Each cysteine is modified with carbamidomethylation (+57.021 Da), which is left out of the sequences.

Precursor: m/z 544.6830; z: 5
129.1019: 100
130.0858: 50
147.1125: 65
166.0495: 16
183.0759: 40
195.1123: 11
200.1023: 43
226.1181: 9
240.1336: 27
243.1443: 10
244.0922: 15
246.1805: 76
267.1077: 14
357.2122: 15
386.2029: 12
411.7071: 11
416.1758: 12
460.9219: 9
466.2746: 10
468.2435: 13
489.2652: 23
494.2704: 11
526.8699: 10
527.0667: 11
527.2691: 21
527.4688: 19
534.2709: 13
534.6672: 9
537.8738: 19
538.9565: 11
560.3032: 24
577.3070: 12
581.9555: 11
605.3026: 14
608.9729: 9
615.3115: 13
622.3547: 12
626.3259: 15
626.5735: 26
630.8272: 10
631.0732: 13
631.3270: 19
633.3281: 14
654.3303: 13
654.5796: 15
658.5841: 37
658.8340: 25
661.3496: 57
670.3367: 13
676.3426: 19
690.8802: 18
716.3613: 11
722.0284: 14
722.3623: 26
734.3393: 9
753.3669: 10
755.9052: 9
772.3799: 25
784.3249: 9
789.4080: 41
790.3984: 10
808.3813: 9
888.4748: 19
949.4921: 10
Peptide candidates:
  AQEKVHEMEKEHLNKVQTANEVK, 99%
Chemical formula: C115H191N35O39S
Monoisotopic mass: 2718.3759 Da
Precursor mass error: +1.0 ppm
Intensity explained: 61%
Bonds covered: 13 of 22
Organism: Homo sapiens
Ion assignments:
129.1019: 100 [y1-H2O+]
130.0858: 50 [y1-NH3+]
147.1125: 65 [y1+]
166.0495: 16 [n/a]
183.0759: 40 [b2-NH3+]
195.1123: 11 [n/a]
200.1023: 43 [b2+]
226.1181: 9 [n/a]
240.1336: 27 [n/a]
243.1443: 10 [internal NK]
244.0922: 15 [internal NE]
246.1805: 76 [y2+]
267.1077: 14 [internal HE]
357.2122: 15 [y3-H2O+]
386.2029: 12 [y7-H2O++]
411.7071: 11 [b7++]
416.1758: 12 [internal TANE]
460.9219: 9 [y12+++]
466.2746: 10 [n/a]
468.2435: 13 [n/a]
489.2652: 23 [y4+]
494.2704: 11 [internal EKVH]
526.8699: 10 [n/a]
527.0667: 11 [n/a]
527.2691: 21 [n/a]
527.4688: 19 [n/a]
534.2709: 13 [n/a]
534.6672: 9 [n/a]
537.8738: 19 [n/a]
538.9565: 11 [n/a]
560.3032: 24 [y5+]
577.3070: 12 [n/a]
581.9555: 11 [n/a]
605.3026: 14 [n/a]
608.9729: 9 [n/a]
615.3115: 13 [n/a]
622.3547: 12 [y11++]
626.3259: 15 [n/a]
626.5735: 26 [n/a]
630.8272: 10 [n/a]
631.0732: 13 [n/a]
631.3270: 19 [n/a]
633.3281: 14 [y16+++]
654.3303: 13 [n/a]
654.5796: 15 [n/a]
658.5841: 37 [n/a]
658.8340: 25 [n/a]
661.3496: 57 [y6+]
670.3367: 13 [n/a]
676.3426: 19 [y17+++]
690.8802: 18 [y12++]
716.3613: 11 [n/a]
722.0284: 14 [y18+++]
722.3623: 26 [y18+++ isotope]
734.3393: 9 [n/a]
753.3669: 10 [n/a]
755.9052: 9 [n/a]
772.3799: 25 [y7-NH3+]
784.3249: 9 [n/a]
789.4080: 41 [y7+]
790.3984: 10 [n/a]
808.3813: 9 [n/a]
888.4748: 19 [y8+]
949.4921: 10 [y16++]

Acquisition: Organism of origin: Homo sapiens. Proteins were cut into peptides with trypsin. Fragmentation technique: HCD.